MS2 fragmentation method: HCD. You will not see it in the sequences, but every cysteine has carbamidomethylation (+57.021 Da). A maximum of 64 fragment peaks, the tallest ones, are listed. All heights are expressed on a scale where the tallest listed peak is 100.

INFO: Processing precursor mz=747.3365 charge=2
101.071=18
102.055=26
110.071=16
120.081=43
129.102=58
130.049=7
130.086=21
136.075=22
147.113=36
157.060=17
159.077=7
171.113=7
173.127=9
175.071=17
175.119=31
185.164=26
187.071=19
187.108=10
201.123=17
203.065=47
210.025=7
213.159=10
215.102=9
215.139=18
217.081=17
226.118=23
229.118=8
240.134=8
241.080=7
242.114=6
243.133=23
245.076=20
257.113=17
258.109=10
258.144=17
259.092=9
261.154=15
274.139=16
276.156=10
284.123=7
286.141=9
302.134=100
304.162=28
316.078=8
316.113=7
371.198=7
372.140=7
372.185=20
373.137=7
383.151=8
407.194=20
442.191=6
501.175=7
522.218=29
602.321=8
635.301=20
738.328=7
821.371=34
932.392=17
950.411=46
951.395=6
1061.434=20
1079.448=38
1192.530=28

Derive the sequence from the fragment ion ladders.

The neutral mass calculated from the precursor m/z 747.3365 and charge 2+ is 1492.658 Da.

y-ion ladder, read starting at the C-terminus, from H2O plus a proton (19.018):
y1 147.113: +128.095 = K
y2 276.156: +129.043 = E
y3 407.194: +131.038 = M
y4 522.218: +115.024 = D
y5 635.301: +113.083 = L/I
y? 821.371: +186.070 = a gap that could be W, or A + D, or E + G
y? 950.411: +129.040 = E
y? 1079.448: +129.037 = E
y? 1192.530: +113.082 = L/I
From the last y ion to the intact peptide (MH+): 301.14 = a gap, not read here

The b series goes from the N-terminus, and its starting value is a proton (1.007):
b2 203.065: +202.058 = a gap that could be A + M, or D + S
b3 302.134: +99.069 = V

Partial sequence: (202.058 Da)VLEE(186.070 Da)LDMEK. Leu and Ile weigh the same, so both are written L.

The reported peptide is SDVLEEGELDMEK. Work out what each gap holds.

202.058: SD, 202.059 by calculation
186.070: GE, 186.064 by calculation
The whole peptide comes to 1492.660 Da, against 1492.658 measured.

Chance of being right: 99%
Peaks accounted for: {"102.055": "E immonium", "129.102": "y1-H2O", "130.086": "y1-NH3", "147.113": "y1", "159.077": "int EG-CO", "175.071": "a2", "185.164": "int VL-CO", "187.071": "int EG", "187.108": "int DV-CO", "201.123": "int LD-CO", "203.065": "b2", "213.159": "int VL", "215.102": "int DV", "215.139": "int LE-CO", "229.118": "int LD", "241.080": "int EE-H2O", "243.133": "int LE", "258.144": "y2-H2O", "259.092": "int EE", "274.139": "a3", "276.156": "y2", "284.123": "b3-H2O", "302.134": "b3", "316.113": "int EEG", "407.194": "y3", "522.218": "y4", "635.301": "y5", "738.328": "prec-H2O^2", "821.371": "y7", "932.392": "y8-H2O", "950.411": "y8", "1061.434": "y9-H2O", "1079.448": "y9", "1192.530": "y10"}